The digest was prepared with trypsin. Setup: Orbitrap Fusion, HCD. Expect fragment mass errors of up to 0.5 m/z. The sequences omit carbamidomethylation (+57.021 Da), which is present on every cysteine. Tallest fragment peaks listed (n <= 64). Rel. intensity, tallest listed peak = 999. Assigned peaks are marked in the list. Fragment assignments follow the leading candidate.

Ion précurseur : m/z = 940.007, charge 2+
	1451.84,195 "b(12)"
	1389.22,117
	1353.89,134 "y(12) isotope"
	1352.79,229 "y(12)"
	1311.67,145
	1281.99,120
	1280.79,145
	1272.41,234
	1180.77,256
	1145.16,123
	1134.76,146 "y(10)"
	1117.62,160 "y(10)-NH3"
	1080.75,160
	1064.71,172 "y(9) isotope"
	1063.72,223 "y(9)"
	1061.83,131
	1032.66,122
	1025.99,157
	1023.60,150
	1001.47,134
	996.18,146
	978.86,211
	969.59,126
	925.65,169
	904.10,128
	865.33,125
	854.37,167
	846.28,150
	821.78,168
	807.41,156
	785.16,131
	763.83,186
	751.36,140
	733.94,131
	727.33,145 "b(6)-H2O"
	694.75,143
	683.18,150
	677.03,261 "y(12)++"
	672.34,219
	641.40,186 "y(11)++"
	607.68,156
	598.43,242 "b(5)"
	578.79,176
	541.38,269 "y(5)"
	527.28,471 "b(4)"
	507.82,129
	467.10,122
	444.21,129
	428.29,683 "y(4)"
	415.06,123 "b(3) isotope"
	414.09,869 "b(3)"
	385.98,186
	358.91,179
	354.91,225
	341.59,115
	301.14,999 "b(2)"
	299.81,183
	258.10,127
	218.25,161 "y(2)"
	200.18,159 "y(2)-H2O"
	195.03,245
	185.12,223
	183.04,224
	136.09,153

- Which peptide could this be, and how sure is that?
  * [Carbamyl]-EQLIAFAEQHQIPIAK	90%

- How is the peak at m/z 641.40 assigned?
  Identity of m/z 641.40: y(11)++ - the last 11 residues (FAEQHQIPIAK), charge 2+.

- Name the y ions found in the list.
  y2, y4, y5, y9, y10, y11 and y12.

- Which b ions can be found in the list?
  b2, b3, b4, b5 and b12.